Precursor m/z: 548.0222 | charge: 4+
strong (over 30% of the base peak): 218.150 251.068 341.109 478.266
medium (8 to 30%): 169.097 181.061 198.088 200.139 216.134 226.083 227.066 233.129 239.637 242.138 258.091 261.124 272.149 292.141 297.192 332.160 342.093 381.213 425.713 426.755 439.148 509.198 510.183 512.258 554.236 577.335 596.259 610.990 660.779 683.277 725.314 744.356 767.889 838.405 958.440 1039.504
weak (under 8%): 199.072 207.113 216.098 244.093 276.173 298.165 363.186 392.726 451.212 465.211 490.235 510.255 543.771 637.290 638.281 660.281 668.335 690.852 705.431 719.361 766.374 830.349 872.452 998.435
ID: QDDPAKPGHFDEFKVPYAK - 0.99
Calculated monoisotopic mass: 2188.0589 Da | Precursor mass error: +0.4 ppm | Matched intensity: 72% | Protein: succinate dehydrogenase (sdhB, Q1D6J0) | Protein positions: 21-39 | Organism: Myxococcus xanthus | Order not shown by the fragments: Q1-D2, P4-K6, H9-E12, A18-K19
Explained peaks: 169.10 int. PA, 200.14 y2-18, 216.10 a2, 218.15 y2, 226.08 b2-18, 227.07 b2-17, 233.13 int. PY-28, 239.64 y4^2, 244.09 b2, 261.12 int. PY, 276.17 int. FK, 292.14 int. PGH, 297.19 int. PAK, 332.16 int. PYA, 341.11 b3-18, 342.09 b3-17, 381.21 y3, 426.76 y7^2, 439.15 b4-17, 465.21 b9-17^2, 478.27 y4, 509.20 b5-18, 510.18 b5-17, 512.26 y13^3, 543.77 p-17^4, 554.24 int. PGHFD, 577.34 y5, 596.26 b11-17^2, 610.99 y16^3, 637.29 b6-18, 638.28 b6-17, 660.28 b12-18^2, 660.78 b12-17^2, 683.28 int. PGHFDE, 690.85 y11^2, 705.43 y6, 719.36 y12^2, 767.89 y13^2

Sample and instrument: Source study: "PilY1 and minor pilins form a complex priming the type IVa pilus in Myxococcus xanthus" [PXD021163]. Biological source: Myxococcus xanthus DK 1622. Sample conditions: strain: DK1622 derivative. The peptides result from digestion with trypsin. Analysis was carried out on Q Exactive.